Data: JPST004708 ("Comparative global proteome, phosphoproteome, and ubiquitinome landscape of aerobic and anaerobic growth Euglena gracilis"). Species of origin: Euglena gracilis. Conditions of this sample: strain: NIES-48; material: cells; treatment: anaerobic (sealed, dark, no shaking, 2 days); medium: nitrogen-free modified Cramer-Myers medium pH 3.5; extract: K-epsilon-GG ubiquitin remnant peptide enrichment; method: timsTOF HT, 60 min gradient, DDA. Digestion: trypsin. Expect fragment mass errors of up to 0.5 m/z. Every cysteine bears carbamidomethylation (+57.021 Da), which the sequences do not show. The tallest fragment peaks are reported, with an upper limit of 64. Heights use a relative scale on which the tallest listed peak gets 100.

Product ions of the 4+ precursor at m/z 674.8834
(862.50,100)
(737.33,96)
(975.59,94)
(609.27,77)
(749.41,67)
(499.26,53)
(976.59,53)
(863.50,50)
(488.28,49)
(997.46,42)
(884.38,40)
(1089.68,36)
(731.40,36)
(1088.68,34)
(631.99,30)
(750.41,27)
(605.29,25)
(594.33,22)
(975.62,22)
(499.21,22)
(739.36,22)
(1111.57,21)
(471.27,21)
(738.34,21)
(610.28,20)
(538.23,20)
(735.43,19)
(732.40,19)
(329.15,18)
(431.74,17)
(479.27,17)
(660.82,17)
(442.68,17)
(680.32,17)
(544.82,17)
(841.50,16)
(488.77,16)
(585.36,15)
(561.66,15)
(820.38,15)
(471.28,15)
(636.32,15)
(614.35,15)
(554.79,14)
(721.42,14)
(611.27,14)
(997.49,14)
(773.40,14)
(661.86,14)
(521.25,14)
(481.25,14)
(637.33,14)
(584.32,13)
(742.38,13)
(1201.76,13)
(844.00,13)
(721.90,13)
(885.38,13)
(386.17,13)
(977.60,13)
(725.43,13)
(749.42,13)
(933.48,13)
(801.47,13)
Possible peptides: {"LVHAQSILLILGTQVLLM(ox)GAAEAYR": "99%"}
Mass error: -1.9 ppm
Precursor neutral mass: 2695.504 Da
Order taken from the database: L1-S6, G12-Q14, V15-L16, E22-R25
Interpreted peaks: 538.23 [y4], 609.27 [y5], 680.32 [y6], 737.33 [y7], 884.38 [y8], 442.68 [y8 2+], 997.46 [y9], 499.26 [y9 2+], 605.29 [y11 2+], 636.32 [b6], 749.41 [b7], 862.50 [b8], 431.74 [b8 2+], 975.59 [b9], 488.28 [b9 2+], 1088.68 [b10], 544.82 [b10 2+], 1201.76 [b11], 731.40 [b7-H2O], 735.43 [b14-H2O 2+], 721.42 [a7], 610.28 [y5 M+1], 738.34 [y7 M+1], 863.50 [b8 M+1], 885.38 [y8 M+1]